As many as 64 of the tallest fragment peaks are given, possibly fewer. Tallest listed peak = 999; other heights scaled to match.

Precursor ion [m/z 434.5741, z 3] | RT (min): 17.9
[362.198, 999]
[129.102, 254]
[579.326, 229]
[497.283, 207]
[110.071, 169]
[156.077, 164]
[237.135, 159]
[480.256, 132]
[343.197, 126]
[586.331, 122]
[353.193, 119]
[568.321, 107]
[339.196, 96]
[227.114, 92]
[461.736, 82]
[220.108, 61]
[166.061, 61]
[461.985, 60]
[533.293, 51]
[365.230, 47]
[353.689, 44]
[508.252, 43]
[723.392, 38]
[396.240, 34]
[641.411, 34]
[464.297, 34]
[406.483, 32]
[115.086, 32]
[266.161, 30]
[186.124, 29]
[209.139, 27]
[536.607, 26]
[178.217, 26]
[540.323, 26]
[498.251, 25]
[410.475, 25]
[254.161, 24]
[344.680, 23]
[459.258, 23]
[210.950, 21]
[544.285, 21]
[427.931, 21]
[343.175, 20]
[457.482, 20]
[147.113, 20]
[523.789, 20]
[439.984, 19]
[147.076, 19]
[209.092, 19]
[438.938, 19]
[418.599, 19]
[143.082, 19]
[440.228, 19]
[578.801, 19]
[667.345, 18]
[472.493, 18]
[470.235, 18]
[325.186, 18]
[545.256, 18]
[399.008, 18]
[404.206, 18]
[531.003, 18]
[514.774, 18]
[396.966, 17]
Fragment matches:
362.198	y6²⁺
579.326	b5
497.283	int(DPRK)
110.071	imm(H)
156.077	y1
237.135	b2
480.256	int(HKVD)
343.197	int(KVD)
353.193	y6-H2O²⁺
568.321	int(PRKDA)
227.114	y2
533.293	y9²⁺
365.230	b3
353.689	y6-NH3²⁺
723.392	y6
464.297	b4
266.161	int(HK)
209.139	a2
254.161	int(PR)
470.235	y4
Interpretation: VHKVDPRKDAH
Chance of being right: 99%
Close rivals: n/a
Modifications: none | Mass error: +0.3 ppm | Bonds covered: 7 of 10 | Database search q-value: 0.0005 | Organism: Homo sapiens | Measured neutral mass: 1300.700 Da | Order not fixed by the main ion series: V1-H2, P6-R7, K8-D9

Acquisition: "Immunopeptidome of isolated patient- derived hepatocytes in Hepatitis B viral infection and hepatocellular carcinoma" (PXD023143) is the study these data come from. Sample source (organism): Homo sapiens. Sample details: extract: HLA-I bound peptides (immunoprecipitation). The workflow contained no protease digestion step. Data were collected with HCD fragmentation on Orbitrap Fusion Lumos.